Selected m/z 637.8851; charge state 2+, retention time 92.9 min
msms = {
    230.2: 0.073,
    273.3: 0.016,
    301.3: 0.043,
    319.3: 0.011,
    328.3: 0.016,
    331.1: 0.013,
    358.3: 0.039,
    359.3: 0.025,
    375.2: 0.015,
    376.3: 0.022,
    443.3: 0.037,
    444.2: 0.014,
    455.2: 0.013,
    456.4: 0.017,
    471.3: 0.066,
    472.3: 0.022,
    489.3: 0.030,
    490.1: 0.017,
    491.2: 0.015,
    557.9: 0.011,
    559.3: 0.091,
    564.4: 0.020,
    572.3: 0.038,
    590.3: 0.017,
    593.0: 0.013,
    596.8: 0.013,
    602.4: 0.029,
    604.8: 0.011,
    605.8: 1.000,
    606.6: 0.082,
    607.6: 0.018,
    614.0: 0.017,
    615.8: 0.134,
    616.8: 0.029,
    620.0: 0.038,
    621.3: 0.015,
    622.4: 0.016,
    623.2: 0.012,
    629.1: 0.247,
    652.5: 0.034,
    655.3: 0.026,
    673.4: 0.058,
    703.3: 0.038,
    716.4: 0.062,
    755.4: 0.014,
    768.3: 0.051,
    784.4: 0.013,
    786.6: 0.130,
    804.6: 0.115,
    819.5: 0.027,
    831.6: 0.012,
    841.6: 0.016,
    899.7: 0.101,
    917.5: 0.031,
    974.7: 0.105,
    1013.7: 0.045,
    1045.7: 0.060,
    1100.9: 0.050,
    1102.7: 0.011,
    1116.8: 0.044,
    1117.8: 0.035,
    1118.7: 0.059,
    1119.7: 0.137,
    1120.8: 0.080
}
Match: [TMT6plex]-AGITTILNSR [99%]
Elemental formula: C52[13C]4H100N15[15N]O17
Monoisotopic mass: 1273.7557 Da
Matched intensity: 30%
Bonds covered: 9 of 9
What each peak is: b1 (301.3), y3 (376.3), a3 (443.3), y4 (489.3), b4 (572.3), y5 (602.4), p-H2O^2+ (629.1), b5-H2O (655.3), b5 (673.4), b6 (786.6), y7 (804.6), b7 (899.7), y8 (917.5), y9 (974.7), b8 (1013.7), b9 (1100.9)

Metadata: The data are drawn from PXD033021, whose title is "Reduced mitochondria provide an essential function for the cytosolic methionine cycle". The analysed material came from Paratrimastix pyriformis. The sample: material: cells; tmt channels: differential centrifugation subcellular fractions (LOPIT). The proteins had been digested by trypsin. Recorded with CID fragmentation (instrument: Orbitrap Fusion). Fragment m/z values are accurate only to about 0.5.